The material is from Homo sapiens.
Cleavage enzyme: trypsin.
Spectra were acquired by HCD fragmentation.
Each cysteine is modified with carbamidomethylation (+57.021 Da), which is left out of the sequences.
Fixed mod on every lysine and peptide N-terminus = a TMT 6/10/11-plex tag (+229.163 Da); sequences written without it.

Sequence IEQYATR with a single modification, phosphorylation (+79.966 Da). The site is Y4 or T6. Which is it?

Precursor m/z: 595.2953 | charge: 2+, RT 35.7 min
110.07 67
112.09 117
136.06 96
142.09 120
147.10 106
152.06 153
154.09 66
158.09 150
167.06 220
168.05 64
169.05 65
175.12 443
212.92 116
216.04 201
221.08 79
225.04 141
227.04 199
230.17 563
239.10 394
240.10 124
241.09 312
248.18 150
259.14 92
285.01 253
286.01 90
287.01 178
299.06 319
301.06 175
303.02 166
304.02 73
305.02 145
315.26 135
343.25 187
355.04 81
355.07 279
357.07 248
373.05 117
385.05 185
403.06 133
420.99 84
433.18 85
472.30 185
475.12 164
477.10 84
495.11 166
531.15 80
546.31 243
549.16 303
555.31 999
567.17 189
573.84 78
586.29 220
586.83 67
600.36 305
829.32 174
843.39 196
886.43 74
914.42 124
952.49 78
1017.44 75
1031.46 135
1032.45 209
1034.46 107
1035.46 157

The modification is assigned to Y4: IEQY[+79.9663]ATR. Evidence: b4 at 843.39 and b5 at 914.42. Fits Y4. Does not fit T6.

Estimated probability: 0.99
Peak labels: [(112.09, "imm(R-NH3)"), (158.09, "y1-NH3"), (175.12, "y1"), (216.04, "imm(Y(ph))"), (230.17, "whole tag"), (259.14, "y2-NH3"), (315.26, "a1"), (343.25, "b1"), (472.30, "b2"), (546.31, "parent-H3PO4 2+"), (586.29, "parent-H2O 2+"), (600.36, "b3"), (829.32, "y6-H2O"), (843.39, "b4"), (886.43, "a5"), (914.42, "b5")]